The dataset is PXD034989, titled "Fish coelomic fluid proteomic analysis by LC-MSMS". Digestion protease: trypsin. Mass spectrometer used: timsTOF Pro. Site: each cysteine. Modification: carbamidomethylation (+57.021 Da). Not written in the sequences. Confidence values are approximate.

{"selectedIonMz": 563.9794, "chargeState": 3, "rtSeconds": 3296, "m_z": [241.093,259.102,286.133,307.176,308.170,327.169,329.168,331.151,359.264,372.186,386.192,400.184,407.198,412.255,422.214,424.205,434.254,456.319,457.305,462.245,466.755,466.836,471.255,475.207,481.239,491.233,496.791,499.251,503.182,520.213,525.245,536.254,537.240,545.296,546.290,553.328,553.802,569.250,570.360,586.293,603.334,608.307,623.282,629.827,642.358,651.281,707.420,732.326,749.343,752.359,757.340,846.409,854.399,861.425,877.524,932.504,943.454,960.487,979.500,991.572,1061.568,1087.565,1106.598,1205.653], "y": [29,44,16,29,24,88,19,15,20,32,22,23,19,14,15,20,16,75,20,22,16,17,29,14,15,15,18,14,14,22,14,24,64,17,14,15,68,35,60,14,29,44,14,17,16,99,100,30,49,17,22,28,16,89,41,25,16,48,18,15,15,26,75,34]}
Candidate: IGNSLVDNGIHNPLVK (confidence 99%)
Mods: none | Calculated mass: 1688.9210 Da | Error: -2.7 ppm | Bond coverage: 9 of 15 | Observed mass: 1688.916 Da
Annotation: y(3) (359.26), y(4) (456.32), y(5) (570.36), y(6) (707.42), y(8) (877.52), y(9) (991.57), y(10) (1106.60), y(10)²⁺ (553.80), y(11) (1205.65), y(11)²⁺ (603.33), b(4) (372.19), y(5)-NH3 (553.33), y(10)-NH3²⁺ (545.30), GNS-H2O internal (241.09), GNS internal (259.10), GIH internal (308.17), DNGI internal (400.18), NGIH internal (422.21), IHNP internal (462.25)